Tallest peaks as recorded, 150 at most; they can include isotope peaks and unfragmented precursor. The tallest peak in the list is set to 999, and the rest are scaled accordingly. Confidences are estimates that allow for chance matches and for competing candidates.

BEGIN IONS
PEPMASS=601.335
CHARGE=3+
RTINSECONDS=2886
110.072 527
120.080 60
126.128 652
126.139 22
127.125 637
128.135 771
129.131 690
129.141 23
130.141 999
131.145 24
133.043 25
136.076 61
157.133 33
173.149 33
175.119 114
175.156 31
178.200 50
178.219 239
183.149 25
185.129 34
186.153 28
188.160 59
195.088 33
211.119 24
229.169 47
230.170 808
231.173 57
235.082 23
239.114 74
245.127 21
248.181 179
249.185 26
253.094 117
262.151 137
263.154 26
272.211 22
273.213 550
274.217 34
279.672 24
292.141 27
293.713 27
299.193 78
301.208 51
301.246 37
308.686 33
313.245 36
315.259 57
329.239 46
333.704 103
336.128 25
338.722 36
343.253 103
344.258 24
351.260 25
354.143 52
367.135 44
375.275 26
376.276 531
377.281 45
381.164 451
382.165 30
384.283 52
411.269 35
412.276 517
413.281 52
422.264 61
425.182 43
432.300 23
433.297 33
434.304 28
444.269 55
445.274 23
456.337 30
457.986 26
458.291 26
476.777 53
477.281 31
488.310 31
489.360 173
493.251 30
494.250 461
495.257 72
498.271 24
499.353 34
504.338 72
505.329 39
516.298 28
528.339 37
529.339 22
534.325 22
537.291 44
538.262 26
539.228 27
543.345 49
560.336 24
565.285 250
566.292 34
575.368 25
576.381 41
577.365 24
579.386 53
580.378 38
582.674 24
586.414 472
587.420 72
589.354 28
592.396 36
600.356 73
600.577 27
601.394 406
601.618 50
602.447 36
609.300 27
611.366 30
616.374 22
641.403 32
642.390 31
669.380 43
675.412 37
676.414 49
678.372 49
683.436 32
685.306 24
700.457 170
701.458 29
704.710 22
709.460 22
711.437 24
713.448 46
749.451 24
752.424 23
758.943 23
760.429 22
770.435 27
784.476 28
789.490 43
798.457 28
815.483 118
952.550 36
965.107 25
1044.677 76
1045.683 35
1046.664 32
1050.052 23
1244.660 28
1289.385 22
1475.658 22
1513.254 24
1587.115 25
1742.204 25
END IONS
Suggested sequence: (+229.16)-C(+47.98)LALATHDNPLK(+229.16), probability 90%
Mods: a TMT 6/10/11-plex tag on the N-terminus, trioxidation on C1 and a TMT 6/10/11-plex tag on K12 | Calculated monoisotopic mass: 1800.9810 Da | Share of listed intensity explained: 58% | Cleavages seen: 10 of 11 | Protein match: Sarcoplasmic/endoplasmic reticulum calcium ATPase 2 (Atp2a2, O55143) | Residues: 560-571 | Protein's organism: Mus musculus | Neutral mass: 1800.983 Da
Annotation:
110.072 → H immonium
126.128 → reporter
127.125 → reporter
128.135 → reporter
129.131 → reporter
129.141 → reporter
130.141 → reporter
131.145 → reporter
230.170 → whole tag
231.173 → whole tag M+1
293.713 → y3++
354.143 → int. THD
367.135 → int. HDN
376.276 → y1
377.281 → y1 M+1
381.164 → b1
382.165 → b1 M+1
425.182 → int. ATHD
476.777 → y6++
477.281 → y6++ M+1
489.360 → y2
494.250 → b2
495.257 → b2 M+1
537.291 → a3
565.285 → b3
566.292 → b3 M+1
586.414 → y3
587.420 → y3 M+1
678.372 → b4
683.436 → y4-NH3
700.457 → y4
701.458 → y4 M+1
798.457 → y5-NH3
815.483 → y5
952.550 → y6

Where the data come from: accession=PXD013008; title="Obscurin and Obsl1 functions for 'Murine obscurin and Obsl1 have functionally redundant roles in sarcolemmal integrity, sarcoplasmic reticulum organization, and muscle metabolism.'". The sample material stems from Mus musculus. Experimental condition: run type: fraction series; material: soleus muscle. The proteins were cleaved with trypsin. Mass spectrometer LTQ Orbitrap Elite, fragmentation HCD.